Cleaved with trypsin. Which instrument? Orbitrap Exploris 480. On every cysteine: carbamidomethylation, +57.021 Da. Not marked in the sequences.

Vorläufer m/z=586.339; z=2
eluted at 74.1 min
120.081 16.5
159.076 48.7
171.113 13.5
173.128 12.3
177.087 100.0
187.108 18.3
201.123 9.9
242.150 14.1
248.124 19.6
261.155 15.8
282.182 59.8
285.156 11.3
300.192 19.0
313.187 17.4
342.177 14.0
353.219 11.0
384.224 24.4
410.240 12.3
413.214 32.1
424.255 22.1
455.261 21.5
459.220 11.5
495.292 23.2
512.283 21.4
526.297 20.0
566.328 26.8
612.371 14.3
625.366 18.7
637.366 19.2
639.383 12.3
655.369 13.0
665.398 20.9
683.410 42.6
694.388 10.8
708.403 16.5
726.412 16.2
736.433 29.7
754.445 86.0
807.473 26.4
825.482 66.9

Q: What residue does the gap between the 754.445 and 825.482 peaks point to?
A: With a residue mass of 71.037, alanine (A) matches the gap of 71.037.

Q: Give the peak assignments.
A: 177.09 -> y2 +SA | 248.12 -> y3 +A | 187.11 -> b2 +VS | 300.19 -> b3 +I | 612.37 -> b7 | 683.41 -> b8 +A | 754.45 -> b9 +A | 825.48 -> b10 +A | 159.08 -> y2-H2O | 282.18 -> b3-H2O | 665.40 -> b8-H2O | 736.43 -> b9-H2O | 807.47 -> b10-H2O | 171.11 -> internal-LG | 173.13 -> internal-SI-CO | 201.12 -> internal-SI | 242.15 -> internal-LGA | 285.16 -> internal-AAAA | 313.19 -> internal-LGAA

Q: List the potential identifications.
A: VSILGAAAAAVASA (very strong)

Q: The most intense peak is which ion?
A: Identity of m/z 177.087: y2 - the last 2 residues (SA), charge 1+.

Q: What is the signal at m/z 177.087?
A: That peak, m/z 177.087, is y2: the last 2 residues (SA), charge 1+.